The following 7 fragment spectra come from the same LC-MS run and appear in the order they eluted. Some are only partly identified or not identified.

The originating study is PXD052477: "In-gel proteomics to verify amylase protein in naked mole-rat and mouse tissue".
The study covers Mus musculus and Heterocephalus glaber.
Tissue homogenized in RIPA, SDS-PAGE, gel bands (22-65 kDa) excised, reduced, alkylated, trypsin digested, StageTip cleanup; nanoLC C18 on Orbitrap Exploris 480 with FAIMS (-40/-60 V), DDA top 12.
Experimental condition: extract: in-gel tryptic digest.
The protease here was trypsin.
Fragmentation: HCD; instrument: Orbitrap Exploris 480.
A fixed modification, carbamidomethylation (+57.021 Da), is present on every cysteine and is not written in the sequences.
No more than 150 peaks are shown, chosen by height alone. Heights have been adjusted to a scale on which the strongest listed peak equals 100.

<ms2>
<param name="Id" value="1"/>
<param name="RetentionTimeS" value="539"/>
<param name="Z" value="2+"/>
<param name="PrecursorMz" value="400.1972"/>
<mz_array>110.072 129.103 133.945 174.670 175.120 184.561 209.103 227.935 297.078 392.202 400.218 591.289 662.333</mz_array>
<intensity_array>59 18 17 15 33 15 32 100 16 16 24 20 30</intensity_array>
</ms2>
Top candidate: HATPMSR
Confidence: 70%
Lower-ranked matches: something else - 30%
Observed mass: 798.380 Da
Ion assignments:
* 110.072 = Imm-H
* 175.120 = y1
* 209.103 = b2
* 662.333 = y6
* 591.289 = y5

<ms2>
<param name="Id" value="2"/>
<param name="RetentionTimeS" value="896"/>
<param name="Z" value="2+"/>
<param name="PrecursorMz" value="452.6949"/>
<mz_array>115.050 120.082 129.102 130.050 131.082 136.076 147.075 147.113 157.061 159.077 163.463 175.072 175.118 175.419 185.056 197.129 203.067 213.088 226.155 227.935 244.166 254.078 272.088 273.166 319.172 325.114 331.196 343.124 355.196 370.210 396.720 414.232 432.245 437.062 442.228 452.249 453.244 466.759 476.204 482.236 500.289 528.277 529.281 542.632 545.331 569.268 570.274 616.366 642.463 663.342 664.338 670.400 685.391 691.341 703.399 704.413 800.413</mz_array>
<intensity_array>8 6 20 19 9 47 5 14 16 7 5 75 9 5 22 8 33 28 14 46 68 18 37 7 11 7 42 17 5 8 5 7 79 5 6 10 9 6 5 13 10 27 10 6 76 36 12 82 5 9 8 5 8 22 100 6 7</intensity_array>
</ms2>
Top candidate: no reliable match
Observed mass: 903.375 Da

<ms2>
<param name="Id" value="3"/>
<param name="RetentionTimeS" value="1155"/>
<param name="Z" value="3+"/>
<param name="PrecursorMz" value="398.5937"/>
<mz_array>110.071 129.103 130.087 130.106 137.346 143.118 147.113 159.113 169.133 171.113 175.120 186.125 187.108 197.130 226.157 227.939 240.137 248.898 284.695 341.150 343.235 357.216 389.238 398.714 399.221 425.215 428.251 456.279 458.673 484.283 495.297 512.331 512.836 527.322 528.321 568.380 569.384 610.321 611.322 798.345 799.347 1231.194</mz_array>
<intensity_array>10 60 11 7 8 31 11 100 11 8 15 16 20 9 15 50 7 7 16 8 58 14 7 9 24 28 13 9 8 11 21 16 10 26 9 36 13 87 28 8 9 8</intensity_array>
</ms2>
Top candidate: AVKEVVPKPVK
Confidence: 90%
Lower-ranked matches: none in contention
Observed mass: 1192.759 Da
Ion assignments:
* 129.103 = y1-H2O
* 343.235 = y3
* 568.380 = y5
* 143.118 = a2
* 527.322 = b5
* 284.695 = y5²⁺
* 512.331 = y9²⁺
* 357.216 = internal-VKE
* 569.384 = y5 iso1
* 428.251 = b4
* 130.087 = y1-NH3
* 147.113 = y1
* 512.836 = y9²⁺ iso1
* 456.279 = internal-VKEV
* 528.321 = b5 iso1
* 171.113 = b2
* 130.106 = y1-H2O iso1

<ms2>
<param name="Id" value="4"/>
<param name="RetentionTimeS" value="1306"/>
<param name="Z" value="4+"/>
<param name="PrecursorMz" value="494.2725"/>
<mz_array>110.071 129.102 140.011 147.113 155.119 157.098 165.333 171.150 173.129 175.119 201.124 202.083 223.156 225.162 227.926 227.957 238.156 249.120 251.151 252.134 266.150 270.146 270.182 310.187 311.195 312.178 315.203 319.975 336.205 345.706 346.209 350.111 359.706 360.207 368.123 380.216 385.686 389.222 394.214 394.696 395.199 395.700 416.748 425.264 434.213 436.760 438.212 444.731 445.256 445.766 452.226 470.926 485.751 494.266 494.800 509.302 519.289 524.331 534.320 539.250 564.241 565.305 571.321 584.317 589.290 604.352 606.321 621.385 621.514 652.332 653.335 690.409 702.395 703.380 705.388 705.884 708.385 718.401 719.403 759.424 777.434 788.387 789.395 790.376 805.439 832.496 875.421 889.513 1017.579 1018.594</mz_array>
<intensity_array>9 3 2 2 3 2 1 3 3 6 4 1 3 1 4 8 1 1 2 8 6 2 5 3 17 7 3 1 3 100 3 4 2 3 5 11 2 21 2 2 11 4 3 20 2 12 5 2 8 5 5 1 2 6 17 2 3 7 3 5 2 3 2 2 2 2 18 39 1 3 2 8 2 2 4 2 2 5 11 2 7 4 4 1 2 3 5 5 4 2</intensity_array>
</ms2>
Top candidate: HLSNLPASHPIVHQQPAK
Confidence: 90%
Lower-ranked matches: none in contention
Observed mass: 1973.061 Da
Ion assignments:
* 110.071 = Imm-H
* 452.226 = b4
* 201.124 = y2-NH3
* 1017.579 = y9
* 705.388 = y13²⁺
* 565.305 = b5
* 223.156 = a2
* 310.187 = a3
* 129.102 = y1-H2O
* 315.203 = y3
* 509.302 = y9²⁺
* 434.213 = b4-H2O
* 251.151 = b2
* 147.113 = y1
* 708.385 = y6
* 584.317 = b11²⁺
* 705.884 = y13²⁺ iso1
* 571.321 = y5

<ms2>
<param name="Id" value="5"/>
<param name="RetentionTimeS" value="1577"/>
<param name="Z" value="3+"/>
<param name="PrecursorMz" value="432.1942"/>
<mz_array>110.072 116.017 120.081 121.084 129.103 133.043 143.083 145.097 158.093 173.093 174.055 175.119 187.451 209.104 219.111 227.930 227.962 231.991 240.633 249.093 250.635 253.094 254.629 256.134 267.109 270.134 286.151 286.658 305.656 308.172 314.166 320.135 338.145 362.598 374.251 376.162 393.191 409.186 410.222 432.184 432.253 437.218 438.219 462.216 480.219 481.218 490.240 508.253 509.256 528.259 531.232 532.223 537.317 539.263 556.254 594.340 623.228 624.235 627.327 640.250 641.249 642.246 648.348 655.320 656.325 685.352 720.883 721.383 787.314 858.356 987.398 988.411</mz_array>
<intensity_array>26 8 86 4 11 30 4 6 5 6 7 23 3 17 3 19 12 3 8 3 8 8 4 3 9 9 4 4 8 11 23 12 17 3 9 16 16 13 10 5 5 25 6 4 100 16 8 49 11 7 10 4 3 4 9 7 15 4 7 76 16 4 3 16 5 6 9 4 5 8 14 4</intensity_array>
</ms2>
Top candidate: no reliable match
Observed mass: 1293.561 Da

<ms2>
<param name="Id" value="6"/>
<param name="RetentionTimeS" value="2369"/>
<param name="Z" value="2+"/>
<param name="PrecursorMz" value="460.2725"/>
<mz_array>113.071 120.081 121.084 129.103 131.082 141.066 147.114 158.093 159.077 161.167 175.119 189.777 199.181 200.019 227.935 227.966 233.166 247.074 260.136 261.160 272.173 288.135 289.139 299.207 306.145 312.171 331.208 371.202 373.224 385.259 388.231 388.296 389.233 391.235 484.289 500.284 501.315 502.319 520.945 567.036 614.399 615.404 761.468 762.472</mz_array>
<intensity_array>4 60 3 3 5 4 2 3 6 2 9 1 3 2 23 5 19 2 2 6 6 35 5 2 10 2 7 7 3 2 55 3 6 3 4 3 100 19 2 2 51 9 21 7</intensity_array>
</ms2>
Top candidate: unidentified
Observed mass: 918.530 Da

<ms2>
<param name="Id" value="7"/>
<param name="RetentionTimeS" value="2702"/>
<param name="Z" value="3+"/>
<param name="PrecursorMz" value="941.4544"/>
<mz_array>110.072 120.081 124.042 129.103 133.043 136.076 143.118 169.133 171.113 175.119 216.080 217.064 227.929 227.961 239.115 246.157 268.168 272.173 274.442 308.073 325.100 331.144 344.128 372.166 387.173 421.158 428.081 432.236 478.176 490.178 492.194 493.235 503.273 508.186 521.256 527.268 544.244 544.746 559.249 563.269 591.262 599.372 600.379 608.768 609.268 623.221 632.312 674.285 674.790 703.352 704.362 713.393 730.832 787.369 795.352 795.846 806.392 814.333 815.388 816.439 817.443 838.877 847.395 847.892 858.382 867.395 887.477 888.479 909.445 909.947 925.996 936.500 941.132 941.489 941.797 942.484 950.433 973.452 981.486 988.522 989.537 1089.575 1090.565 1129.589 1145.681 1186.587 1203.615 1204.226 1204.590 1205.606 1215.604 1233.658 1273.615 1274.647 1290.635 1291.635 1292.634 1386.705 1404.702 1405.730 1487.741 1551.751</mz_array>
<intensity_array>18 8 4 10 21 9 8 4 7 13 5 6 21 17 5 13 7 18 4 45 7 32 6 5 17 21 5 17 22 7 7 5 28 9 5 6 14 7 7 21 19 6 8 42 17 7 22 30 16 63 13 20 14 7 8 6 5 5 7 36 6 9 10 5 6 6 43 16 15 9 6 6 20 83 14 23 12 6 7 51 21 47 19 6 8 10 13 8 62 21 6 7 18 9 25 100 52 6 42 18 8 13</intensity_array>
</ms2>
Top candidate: unidentified
Observed mass: 2821.341 Da